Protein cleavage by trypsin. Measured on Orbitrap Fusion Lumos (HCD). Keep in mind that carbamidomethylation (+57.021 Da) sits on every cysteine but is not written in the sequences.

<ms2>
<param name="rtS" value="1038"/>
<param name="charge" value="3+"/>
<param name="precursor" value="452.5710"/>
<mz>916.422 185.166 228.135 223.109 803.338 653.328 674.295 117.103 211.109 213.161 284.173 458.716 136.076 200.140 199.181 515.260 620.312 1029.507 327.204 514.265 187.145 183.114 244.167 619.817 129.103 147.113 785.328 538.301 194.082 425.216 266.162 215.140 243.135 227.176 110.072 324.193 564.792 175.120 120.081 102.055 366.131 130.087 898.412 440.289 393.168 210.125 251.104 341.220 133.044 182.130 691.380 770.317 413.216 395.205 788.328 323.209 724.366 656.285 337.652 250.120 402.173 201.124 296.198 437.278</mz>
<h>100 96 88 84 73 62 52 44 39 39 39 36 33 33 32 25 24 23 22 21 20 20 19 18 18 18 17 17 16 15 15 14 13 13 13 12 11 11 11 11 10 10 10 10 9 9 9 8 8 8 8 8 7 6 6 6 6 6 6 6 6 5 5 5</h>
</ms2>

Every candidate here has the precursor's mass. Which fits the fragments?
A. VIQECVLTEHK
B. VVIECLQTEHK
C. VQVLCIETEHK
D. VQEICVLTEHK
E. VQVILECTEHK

The answer is E, VQVILECTEHK. Compare the matched b and y ions: 6 for A, 4 for B, 12 for C, 6 for D and 16 for E.

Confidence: 99%
Peaks accounted for: 102.055 is imm. E | 110.072 is imm. H | 129.103 is y1-H2O | 130.087 is y1-NH3 | 133.044 is imm. C(cam) | 147.113 is y1 | 185.166 is internal VI-CO | 199.181 is internal IL-CO | 200.140 is a2 | 210.125 is b2-H2O | 211.109 is b2-NH3 | 213.161 is internal VI | 215.140 is internal LE-CO | 227.176 is internal IL | 228.135 is b2 | 243.135 is internal LE | 266.162 is y2-H2O | 284.173 is y2 | 327.204 is b3 | 337.652 is y5^2+ | 341.220 is internal QVI | 393.168 is y6-H2O^2+ | 395.205 is y3-H2O | 402.173 is y6^2+ | 413.216 is y3 | 440.289 is b4 | 458.716 is y7^2+ | 514.265 is y4 | 515.260 is y8^2+ | 564.792 is y9^2+ | 619.817 is y10-H2O^2+ | 620.312 is y10-NH3^2+ | 656.285 is y5-H2O | 674.295 is y5 | 785.328 is y6-H2O | 803.338 is y6 | 898.412 is y7-H2O | 916.422 is y7 | 1029.507 is y8